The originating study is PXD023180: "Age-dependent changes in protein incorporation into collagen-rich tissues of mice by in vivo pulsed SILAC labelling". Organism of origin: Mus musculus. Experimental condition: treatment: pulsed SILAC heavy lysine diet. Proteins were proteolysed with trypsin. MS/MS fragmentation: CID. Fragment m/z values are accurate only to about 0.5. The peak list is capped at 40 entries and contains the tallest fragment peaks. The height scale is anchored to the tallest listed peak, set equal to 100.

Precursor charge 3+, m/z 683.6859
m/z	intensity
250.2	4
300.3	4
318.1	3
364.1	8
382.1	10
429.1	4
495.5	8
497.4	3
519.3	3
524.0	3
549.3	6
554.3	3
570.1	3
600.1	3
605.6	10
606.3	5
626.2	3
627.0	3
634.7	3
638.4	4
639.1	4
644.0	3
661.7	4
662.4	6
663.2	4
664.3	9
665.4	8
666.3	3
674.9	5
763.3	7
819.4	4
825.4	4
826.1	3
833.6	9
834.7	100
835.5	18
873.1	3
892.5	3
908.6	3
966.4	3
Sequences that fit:
#1 FSM[Oxidation]PGFK[Label:13C(6)]GEGPEVDVSLPK[Label:13C(6)], 90%
Modified residues: oxidation on M3, a heavy SILAC label on K7 and a heavy SILAC label on K19 | Molecular formula: C80[13C]12H141N21O29S | Monoisotopic mass: 2048.0327 Da | Explained intensity: 53% | Bond coverage: 7 of 18 | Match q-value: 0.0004 | Taxon: Mus musculus | Measured neutral mass: 2048.036 Da | Order taken from the database: F1-S2, P4-G10, E12-V13, V15-L17, P18-K19
Peak assignments: 834.7 [y16++] | 382.1 [b3] | 605.6 [y17+++] | 664.3 [y6] | 364.1 [b3-H2O] | 495.5 [y9++] | 549.3 [y5] | 250.2 [y2] | 892.5 [y8]